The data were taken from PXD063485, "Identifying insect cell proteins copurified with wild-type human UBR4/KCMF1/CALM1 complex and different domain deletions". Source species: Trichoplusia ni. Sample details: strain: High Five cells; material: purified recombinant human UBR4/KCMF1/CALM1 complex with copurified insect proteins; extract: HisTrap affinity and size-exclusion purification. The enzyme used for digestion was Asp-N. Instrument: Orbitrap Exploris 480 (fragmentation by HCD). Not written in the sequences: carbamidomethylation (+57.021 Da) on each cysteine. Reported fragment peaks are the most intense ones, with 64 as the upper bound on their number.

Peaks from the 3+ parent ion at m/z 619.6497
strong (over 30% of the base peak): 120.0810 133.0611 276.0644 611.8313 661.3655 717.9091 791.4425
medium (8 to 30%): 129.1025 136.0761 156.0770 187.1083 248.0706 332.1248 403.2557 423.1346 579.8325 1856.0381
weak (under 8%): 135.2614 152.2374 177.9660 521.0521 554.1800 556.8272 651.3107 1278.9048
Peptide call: DCFLVNTSDRVIRVY
Confidence in the match: 90%
Precursor mass error: +1.2 ppm
Intensity explained: 72%
Bond coverage: 5 of 14
Protein: Retinoblastoma-binding protein 5 homolog isoform X1 (LOC113497260, A0A7E5VW76)
Position in protein: 210-224
Species: Trichoplusia ni
Precursor neutral mass: 1855.927 Da
Order not shown by the fragments: D1-C2, N6-D9, R10-Y15
Peaks accounted for: y6²⁺ at 403.2557; y10²⁺ at 611.8313; y11²⁺ at 661.3655; y12²⁺ at 717.9091; y13²⁺ at 791.4425; b2 at 276.0644; b3 at 423.1346; a2 at 248.0706; immonium F at 120.0810; immonium Y at 136.0761